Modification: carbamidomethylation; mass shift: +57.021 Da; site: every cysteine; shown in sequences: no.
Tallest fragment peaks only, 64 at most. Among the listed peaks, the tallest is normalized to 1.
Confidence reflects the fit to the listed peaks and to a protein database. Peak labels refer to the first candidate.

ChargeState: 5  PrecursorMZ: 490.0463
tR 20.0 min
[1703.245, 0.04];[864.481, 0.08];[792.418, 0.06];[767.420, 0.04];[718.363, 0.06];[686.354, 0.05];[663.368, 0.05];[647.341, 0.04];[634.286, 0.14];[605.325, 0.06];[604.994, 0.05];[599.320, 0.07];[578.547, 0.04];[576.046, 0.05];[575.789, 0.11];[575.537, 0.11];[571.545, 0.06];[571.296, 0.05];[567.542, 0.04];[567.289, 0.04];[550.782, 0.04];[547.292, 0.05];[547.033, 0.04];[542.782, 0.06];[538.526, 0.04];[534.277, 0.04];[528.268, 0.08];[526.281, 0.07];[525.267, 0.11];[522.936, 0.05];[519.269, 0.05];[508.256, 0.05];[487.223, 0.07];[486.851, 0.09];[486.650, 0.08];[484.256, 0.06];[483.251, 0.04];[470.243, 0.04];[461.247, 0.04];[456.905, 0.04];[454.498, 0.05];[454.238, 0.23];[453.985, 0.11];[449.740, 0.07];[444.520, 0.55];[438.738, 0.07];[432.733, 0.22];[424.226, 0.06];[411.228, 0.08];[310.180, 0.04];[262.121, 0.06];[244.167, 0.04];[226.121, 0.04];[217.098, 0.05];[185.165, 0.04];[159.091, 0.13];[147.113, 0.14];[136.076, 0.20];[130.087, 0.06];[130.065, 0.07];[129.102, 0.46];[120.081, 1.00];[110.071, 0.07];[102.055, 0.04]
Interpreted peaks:
| m/z | ion |
|---|---|
| 147.113 | y1 +K |
| 310.180 | y2 +Y |
| 411.228 | y3 +T |
| 525.267 | y4 +N |
| 767.420 | y6 +NK |
| 432.733 | y7 2+ +P |
| 599.320 | y9 2+ +FW |
| 663.368 | y10 2+ +K |
| 571.296 | y13 3+ +KEE |
| 604.994 | y14 3+ +T |
| 686.354 | y16 3+ +ED |
| 262.121 | b2 +FN |
| 519.269 | b4 +KE |
| 634.286 | b5 +D |
| 528.268 | b12 3+ |
| 129.102 | y1-H2O |
| 130.087 | y1-NH3 |
| 424.226 | y7-NH3 2+ |
| 486.650 | precursor-NH3 5+ |
| 526.281 | internal WPNK |
| 102.055 | immonium E |
| 120.081 | immonium F |
| 136.076 | immonium Y |
| 159.091 | immonium W |
| 486.851 | precursor-NH3 5+ M+1 |
| 605.325 | y14 3+ M+1 |
Candidate sequences:
1) FNKEDTKEEKFWPNKNTYK	0.99
PTMs: none; Elemental formula: C112H164N28O34; From protein: Serpin B3 (SERPINB3, P29508); Taxon: Homo sapiens; Neutral mass: 2445.195 Da

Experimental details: Organism of origin: Homo sapiens. Digestion: trypsin. Fragmented by HCD.